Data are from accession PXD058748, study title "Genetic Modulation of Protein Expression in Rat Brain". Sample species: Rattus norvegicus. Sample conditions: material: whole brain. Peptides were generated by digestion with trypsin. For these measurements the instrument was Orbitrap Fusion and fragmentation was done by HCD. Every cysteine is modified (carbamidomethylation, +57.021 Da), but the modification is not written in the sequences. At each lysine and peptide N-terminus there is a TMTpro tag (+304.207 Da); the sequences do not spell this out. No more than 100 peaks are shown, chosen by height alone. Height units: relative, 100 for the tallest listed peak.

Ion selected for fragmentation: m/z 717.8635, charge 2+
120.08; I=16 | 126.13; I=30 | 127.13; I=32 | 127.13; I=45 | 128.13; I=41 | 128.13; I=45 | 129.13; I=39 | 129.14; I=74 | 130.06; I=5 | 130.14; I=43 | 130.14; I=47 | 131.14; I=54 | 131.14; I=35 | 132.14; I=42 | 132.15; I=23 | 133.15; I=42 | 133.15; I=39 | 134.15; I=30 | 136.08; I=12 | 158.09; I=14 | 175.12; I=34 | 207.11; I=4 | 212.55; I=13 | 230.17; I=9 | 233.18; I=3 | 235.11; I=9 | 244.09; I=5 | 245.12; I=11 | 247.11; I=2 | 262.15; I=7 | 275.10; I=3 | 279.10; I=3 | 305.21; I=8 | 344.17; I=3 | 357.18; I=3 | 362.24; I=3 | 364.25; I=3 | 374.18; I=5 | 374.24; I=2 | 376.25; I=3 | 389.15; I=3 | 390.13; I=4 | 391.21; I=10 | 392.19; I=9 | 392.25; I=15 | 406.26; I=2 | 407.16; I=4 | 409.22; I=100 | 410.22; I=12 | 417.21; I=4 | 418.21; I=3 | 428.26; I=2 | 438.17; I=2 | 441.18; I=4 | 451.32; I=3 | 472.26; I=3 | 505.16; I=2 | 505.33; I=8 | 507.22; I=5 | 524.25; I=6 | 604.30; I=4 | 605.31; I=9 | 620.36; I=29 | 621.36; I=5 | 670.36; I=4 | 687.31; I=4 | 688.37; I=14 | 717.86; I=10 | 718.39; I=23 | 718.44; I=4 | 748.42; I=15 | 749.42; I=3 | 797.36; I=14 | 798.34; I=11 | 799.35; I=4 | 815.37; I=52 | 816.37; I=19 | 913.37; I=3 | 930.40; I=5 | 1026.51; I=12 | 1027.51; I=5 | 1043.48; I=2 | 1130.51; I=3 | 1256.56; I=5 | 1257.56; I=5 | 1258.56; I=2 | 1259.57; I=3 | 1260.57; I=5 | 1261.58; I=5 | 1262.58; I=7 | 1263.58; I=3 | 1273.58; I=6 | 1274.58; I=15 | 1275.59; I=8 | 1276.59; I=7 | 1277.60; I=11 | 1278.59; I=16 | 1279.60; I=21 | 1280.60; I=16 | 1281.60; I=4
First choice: SLDQYDFSR
Estimated confidence: almost certain
Chemical formula: C57[13C]7H96N14[15N]2O21 | Precursor mass error: +0.9 ppm | Matched intensity: 80% | Taxon: Rattus norvegicus | Residues the ladder does not order: none
Assigned peaks: 175.12 y1 +R | 262.15 y2 +S | 409.22 y3 +F | 524.25 y4 +D | 687.31 y5 +Y | 815.37 y6 +Q | 930.40 y7 +D | 1043.48 y8 +L | 392.25 b1 +S | 505.33 b2 +L | 620.36 b3 +D | 748.42 b4 +Q | 1026.51 b6 +YD | 158.09 y1-NH3 | 245.12 y2-NH3 | 391.21 y3-H2O | 392.19 y3-NH3 | 507.22 y4-NH3 | 797.36 y6-H2O | 798.34 y6-NH3 | 913.37 y7-NH3 | 364.25 a1 | 717.86 prec²⁺ | 207.11 int FS-CO | 235.11 int FS | 244.09 int DQ | 279.10 int YD | 357.18 int LDQ | 407.16 int DQY | 120.08 F immonium | 136.08 Y immonium | 305.21 intact tag | 126.13 reporter | 127.13 reporter | 127.13 reporter | 128.13 reporter | 128.13 reporter | 129.13 reporter | 129.14 reporter | 130.14 reporter | 130.14 reporter | 131.14 reporter | 131.14 reporter | 132.14 reporter | 132.15 reporter | 133.15 reporter | 133.15 reporter | 134.15 reporter | 410.22 y3+i | 621.36 b3+i | 749.42 b4+i | 799.35 y6-NH3+i | 816.37 y6+i | 1027.51 b6+i